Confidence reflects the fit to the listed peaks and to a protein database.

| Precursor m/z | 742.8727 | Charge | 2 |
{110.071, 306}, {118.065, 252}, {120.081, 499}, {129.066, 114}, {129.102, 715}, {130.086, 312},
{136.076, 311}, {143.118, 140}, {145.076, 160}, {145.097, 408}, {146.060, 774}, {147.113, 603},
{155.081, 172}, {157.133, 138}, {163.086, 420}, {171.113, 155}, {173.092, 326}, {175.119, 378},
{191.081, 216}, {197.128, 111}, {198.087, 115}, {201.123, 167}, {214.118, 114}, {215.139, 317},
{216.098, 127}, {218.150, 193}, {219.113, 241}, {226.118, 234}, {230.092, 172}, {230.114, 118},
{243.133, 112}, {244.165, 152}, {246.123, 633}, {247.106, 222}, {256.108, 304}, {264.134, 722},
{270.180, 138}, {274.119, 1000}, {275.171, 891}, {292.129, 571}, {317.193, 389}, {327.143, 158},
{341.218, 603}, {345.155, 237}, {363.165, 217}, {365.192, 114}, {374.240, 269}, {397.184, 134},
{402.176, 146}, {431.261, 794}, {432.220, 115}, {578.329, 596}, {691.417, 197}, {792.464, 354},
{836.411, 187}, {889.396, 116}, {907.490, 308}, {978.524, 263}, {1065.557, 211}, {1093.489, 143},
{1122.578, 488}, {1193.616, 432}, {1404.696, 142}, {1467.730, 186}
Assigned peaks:
immonium F 120.08
AG internal 129.07
y1-H2O 129.10
y1-NH3 130.09
TA-CO internal 145.10
y1 147.11
TA-H2O internal 155.08
a1 163.09
TA internal 173.09
TL-H2O internal 197.13
AGS-H2O internal 198.09
y2-NH3 201.12
GVG internal 214.12
TL internal 215.14
AGS internal 216.10
y2 218.15
TAG internal 230.11
a2 264.13
b2-H2O 274.12
y3 275.17
b2 292.13
b3-H2O 345.16
b3 363.17
y4 374.24
b4-H2O 402.18
y5 431.26
y6 578.33
y7 691.42
y8 792.46
b9-H2O 889.40
y9 907.49
y10 978.52
y11 1065.56
b11-H2O 1093.49
y12 1122.58
y13 1193.62
Best candidate: W[+3.9949]TAGSADTLFGVGAK [high]
Modifications: oxidation to kynurenine on W1 | Chemical formula: C66H101N17O22 | Theoretical neutral mass: 1483.7307 Da | Bonds covered: 13 of 14

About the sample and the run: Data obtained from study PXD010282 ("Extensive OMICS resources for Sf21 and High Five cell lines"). Species listed for the study: Spodoptera frugiperda and Trichoplusia ni. Conditions of this sample: strain: Sf21; material: cells; extract: tryptic peptides, high pH reversed-phase prefractionated; method: MaxQuant Andromeda peak list, HCD FTMS. Peptides were produced with trypsin as the protease. Fragment m/z values are singly charged equivalents where a charge could be assigned, and as recorded otherwise.